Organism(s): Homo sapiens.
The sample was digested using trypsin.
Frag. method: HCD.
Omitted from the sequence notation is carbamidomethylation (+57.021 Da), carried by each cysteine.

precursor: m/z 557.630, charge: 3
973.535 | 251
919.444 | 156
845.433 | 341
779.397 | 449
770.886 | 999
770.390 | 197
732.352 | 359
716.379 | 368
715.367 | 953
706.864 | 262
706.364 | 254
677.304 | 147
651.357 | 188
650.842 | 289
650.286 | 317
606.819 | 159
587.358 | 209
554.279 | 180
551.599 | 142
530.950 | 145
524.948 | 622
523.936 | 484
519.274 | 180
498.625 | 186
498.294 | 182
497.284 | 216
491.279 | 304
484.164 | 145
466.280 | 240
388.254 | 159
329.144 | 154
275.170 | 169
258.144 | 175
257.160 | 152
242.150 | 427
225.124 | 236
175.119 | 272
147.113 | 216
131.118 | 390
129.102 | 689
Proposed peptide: IQEAQQKEEAQLQK, 99%
Modifications: none | Calculated mass: 1669.8635 Da | Measured neutral mass: 1669.868 Da | Order taken from the database: A4-Q6, A10-Q11
Annotation: 147.113 [y1]; 275.170 [y2]; 388.254 [y3]; 587.358 [y5]; 845.433 [y7]; 973.535 [y8]; 650.842 [y11(2+)]; 715.367 [y12(2+)]; 779.397 [y13(2+)]; 242.150 [b2]; 129.102 [y1-H2O]; 257.160 [y2-H2O]; 258.144 [y2-NH3]; 606.819 [y10-NH3(2+)]; 706.364 [y12-H2O(2+)]; 706.864 [y12-NH3(2+)]; 770.390 [y13-H2O(2+)]; 770.886 [y13-NH3(2+)]; 225.124 [b2-NH3]; 329.144 [int. QEA]